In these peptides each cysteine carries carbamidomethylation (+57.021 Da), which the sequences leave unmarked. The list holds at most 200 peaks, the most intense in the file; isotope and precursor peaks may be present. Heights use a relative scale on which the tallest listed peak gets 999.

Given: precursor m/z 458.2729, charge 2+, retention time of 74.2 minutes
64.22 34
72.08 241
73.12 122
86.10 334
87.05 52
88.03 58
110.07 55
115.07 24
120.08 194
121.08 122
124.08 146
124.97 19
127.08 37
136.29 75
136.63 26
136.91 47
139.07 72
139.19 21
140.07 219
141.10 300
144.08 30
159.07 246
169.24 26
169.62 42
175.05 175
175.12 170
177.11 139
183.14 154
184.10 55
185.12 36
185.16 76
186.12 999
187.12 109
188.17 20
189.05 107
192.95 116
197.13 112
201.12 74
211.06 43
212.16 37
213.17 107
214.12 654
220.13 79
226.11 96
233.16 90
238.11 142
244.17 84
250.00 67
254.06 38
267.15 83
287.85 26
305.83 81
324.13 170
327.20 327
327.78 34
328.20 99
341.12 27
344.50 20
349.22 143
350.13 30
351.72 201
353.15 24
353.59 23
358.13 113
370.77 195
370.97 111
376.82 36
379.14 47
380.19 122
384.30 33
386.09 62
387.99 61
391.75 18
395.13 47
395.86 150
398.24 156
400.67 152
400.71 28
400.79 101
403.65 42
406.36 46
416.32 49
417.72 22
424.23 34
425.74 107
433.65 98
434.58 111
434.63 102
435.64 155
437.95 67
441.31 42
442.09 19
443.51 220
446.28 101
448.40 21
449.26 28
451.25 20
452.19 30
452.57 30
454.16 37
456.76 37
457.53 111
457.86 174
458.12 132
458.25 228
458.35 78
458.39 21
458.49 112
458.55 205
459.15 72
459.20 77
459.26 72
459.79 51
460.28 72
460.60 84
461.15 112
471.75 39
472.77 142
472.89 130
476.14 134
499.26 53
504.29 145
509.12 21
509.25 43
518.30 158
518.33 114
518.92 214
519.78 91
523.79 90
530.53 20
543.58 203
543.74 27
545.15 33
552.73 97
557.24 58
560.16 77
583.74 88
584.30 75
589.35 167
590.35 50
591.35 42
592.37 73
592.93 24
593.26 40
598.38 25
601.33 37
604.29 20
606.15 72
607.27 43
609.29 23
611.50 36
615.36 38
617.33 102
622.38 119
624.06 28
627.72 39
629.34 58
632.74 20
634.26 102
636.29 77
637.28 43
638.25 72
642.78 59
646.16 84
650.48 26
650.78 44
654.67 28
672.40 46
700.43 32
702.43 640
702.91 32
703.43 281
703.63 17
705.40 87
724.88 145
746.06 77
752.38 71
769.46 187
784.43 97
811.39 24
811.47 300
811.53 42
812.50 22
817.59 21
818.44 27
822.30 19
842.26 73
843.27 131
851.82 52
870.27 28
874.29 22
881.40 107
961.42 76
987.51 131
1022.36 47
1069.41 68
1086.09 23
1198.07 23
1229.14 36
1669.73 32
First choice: NVLAMLVR, 0.80
Fragment matches: V immonium at 72.08, L/I immonium at 86.10, a1 at 87.05, y1 at 175.12, a2 at 186.12, a2 isotope at 187.12, b2 at 214.12, b3 at 327.20, b3 isotope at 328.20, y6++ at 351.72, b4 at 398.24, parent-H2O++ at 449.26, y4 at 518.30, y5 at 589.35, y5 isotope at 590.35, y6 at 702.43, y6 isotope at 703.43

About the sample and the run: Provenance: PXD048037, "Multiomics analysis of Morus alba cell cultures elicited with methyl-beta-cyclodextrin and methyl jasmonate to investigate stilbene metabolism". Origin (species): Morus alba. Experimental condition: material: suspension culture cells; extract: total protein, phenol extraction, tryptic digest. Proteins were cut into peptides with trypsin. Acquisition details: instrument 6550 iFunnel Q-TOF LC/MS, fragmentation CID.